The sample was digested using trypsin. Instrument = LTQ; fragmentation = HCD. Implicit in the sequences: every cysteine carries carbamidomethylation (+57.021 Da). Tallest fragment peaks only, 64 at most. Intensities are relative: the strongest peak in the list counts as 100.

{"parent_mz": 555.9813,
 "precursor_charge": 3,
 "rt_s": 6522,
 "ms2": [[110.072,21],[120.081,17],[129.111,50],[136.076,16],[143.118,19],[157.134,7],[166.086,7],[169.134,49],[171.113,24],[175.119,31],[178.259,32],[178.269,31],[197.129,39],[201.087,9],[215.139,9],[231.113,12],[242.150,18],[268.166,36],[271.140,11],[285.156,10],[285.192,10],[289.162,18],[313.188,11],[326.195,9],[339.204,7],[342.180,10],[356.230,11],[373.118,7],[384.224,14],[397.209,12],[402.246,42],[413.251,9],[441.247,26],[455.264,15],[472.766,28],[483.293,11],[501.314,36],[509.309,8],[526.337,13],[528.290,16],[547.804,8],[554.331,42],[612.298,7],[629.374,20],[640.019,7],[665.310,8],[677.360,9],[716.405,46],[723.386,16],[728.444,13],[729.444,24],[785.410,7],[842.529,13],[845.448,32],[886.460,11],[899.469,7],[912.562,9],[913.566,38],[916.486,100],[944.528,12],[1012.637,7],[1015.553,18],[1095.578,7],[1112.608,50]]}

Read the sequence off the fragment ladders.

The precursor is at m/z 555.9813, its charge is 3+, and its neutral mass is 1664.922 Da.

y series from the C-terminal end, starting value H2O + H+ (19.018):
y1 175.119: +156.101 = R
y2 289.162: +114.043 = N
y3 402.246: +113.084 = L/I
y4 501.314: +99.068 = V
y5 629.374: +128.060 = Q
y6 716.405: +87.031 = S
y7 845.448: +129.043 = E
y8 916.486: +71.038 = A
y9 1015.553: +99.067 = V
y10 1112.608: +97.055 = P
Final y -> MH+: 553.32 = a gap of unknown composition

b-ion ladder, read starting at the N-terminus, from a single proton (1.007):
b2 171.113: +170.106 = possibly A + V, or G + L/I
b3 242.150: +71.037 = A
b4 313.188: +71.038 = A
b5 384.224: +71.036 = A
b6 441.247: +57.023 = G
b7 554.331: +113.084 = L/I

From these steps alone: <gap 170.106>AAAGLPVAESQVLNR. Any L could be I.

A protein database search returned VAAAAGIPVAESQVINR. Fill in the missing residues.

VA accounts for the 170.106 gap (calc. 170.106).
Its calculated mass is 1664.921 Da, and the precursor gives 1664.922.

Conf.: 99%
Fragment annotation: 143.118: a2, 169.134: int(PV-28), 171.113: b2, 175.119: y1, 197.129: int(PV), 201.087: int(AE), 242.150: b3, 268.166: int(GIP), 271.140: int(AAAG), 285.156: int(AAAA), 285.192: a4, 289.162: y2, 313.188: b4, 339.204: int(AGIP), 356.230: a5, 384.224: b5, 397.209: int(PVAE), 402.246: y3, 413.251: a6, 441.247: b6, 455.264: int(QVIN), 501.314: y4, 526.337: a7, 547.804: y10-18(2+), 554.331: b7, 612.298: int(PVAESQ), 629.374: y5, 716.405: y6, 845.448: y7, 916.486: y8, 1015.553: y9, 1095.578: y10-17, 1112.608: y10